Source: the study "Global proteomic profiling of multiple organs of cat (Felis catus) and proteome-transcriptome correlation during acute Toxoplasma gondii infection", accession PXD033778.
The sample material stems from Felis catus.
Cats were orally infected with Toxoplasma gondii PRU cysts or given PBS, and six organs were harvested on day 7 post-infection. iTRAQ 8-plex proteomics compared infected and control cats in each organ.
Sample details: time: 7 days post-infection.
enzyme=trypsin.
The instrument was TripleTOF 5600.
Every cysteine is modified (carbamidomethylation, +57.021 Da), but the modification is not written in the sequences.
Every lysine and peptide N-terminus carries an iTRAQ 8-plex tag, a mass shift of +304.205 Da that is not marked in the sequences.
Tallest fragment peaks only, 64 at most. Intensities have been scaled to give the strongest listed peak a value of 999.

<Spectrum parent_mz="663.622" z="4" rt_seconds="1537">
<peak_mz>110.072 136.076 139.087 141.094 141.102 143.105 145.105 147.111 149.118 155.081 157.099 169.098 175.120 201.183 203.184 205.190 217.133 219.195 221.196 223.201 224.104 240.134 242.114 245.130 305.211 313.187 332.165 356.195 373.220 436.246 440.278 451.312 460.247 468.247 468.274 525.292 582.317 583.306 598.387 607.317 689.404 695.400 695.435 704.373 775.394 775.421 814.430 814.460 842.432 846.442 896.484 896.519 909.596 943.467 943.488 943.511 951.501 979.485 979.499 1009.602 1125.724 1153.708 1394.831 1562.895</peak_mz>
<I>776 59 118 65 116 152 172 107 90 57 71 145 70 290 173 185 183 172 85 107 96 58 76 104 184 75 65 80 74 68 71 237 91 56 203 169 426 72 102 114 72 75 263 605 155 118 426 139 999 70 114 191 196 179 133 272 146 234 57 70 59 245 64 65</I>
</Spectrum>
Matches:
1) TAKPFPGSVSQPAAPFSPTR 99%
Matched intensity: 27%
Backbone bonds with an ion: 11 of 19
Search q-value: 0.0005
Protein's organism: Felis catus
Annotation:
175.120	y1
373.220	y3
460.247	y4
607.317	y5
704.373	y6
775.421	y7
846.442	y8
943.488	y9
909.596	b3
1153.708	b5
1394.831	b8
356.195	y3-NH3
814.430	y16-H2O²⁺
689.404	b8-NH3²⁺
1562.895	b10-H2O
1125.724	a5
224.104	PGS-H2O internal
240.134	PAA internal
242.114	PGS internal
305.211	cleaved tag